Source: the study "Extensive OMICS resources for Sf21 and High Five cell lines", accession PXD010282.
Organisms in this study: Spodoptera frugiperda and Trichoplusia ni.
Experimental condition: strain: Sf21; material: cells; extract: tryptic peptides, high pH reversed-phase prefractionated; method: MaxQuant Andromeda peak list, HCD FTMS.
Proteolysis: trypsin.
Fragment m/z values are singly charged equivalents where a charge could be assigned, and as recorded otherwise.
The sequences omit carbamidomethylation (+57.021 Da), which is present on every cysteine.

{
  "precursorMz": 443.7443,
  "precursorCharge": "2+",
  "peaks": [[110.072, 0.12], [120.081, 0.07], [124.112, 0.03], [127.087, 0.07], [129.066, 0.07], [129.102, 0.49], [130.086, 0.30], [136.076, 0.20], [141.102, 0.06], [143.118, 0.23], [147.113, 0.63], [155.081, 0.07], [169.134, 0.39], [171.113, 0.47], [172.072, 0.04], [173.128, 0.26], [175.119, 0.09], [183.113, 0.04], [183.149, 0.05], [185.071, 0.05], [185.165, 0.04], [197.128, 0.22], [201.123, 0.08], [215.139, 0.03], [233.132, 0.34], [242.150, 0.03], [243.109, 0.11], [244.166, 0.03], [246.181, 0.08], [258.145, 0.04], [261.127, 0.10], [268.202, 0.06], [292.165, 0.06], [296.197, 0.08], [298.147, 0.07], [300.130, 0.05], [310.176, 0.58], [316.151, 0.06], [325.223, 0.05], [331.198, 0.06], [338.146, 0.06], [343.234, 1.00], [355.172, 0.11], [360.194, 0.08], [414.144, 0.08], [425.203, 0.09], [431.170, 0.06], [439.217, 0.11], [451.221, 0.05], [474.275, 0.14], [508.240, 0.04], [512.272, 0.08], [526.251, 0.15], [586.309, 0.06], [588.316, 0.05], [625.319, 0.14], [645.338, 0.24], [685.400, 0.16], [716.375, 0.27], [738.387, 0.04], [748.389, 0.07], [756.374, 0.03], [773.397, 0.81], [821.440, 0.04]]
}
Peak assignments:
y1	147.113
y2	246.181
y3	343.234
y4	474.275
y5	588.316
y6	645.338
y7	716.375
y8	773.397
b2	171.113
b3	242.150
y1-18	129.102
y1-17	130.086
y3-18	325.223
y8-17	756.374
a2	143.118
internal GA	129.066
internal PV-28	169.134
internal GN	172.072
internal PV	197.128
internal AGN	243.109
internal GAGN	300.130
Proposed peptide: LGAGNMPVK
Conf.: 0.99
Molecular formula: C38H67N11O11S
Calculated mass: 885.4742 Da
Matched intensity: 58%
Cleavages seen: 8 of 8